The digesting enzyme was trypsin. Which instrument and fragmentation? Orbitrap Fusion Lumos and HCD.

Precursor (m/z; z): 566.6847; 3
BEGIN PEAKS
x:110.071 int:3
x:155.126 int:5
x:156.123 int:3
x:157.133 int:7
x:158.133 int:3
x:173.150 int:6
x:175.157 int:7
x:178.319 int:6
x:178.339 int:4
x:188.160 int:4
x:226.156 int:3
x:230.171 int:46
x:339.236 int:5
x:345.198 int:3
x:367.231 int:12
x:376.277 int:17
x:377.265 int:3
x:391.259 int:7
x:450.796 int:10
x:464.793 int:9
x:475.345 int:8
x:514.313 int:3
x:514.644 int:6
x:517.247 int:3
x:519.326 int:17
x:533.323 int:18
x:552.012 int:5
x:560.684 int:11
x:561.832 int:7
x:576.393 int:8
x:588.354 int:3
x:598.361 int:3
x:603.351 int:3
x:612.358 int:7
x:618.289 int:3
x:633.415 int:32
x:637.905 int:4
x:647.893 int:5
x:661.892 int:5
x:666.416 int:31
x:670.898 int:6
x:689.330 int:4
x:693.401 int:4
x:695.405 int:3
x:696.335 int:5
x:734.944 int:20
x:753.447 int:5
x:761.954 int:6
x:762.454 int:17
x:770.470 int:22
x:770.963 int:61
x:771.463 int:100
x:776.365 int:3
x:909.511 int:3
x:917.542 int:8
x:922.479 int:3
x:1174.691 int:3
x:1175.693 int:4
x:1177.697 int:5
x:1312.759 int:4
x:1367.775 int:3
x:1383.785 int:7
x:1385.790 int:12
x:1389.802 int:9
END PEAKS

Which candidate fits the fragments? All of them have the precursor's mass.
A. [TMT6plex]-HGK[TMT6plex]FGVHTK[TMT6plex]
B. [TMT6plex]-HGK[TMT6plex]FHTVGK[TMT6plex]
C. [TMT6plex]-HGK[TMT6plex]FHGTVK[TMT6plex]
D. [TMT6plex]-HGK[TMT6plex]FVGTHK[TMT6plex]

(C)
Matched b and y ions per candidate: 9 for A, 11 for B, 15 for C and 9 for D.

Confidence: 0.99
Interpreted peaks:
- y1+, 376.277
- y2+, 475.345
- y3+, 576.393
- y4+, 633.415
- y5+, 770.470
- y6+, 917.542
- y7++, 637.905
- y8++, 666.416
- b1+, 367.231
- b3++, 391.259
- b4++, 464.793
- b5++, 533.323
- b6++, 561.832
- b7++, 612.358
- b8++, 661.892
- y5-NH3+, 753.447
- b7-H2O++, 603.351
- a1+, 339.236
- precursor-H2O+++, 560.684
- imm(H), 110.071
- whole tag, 230.171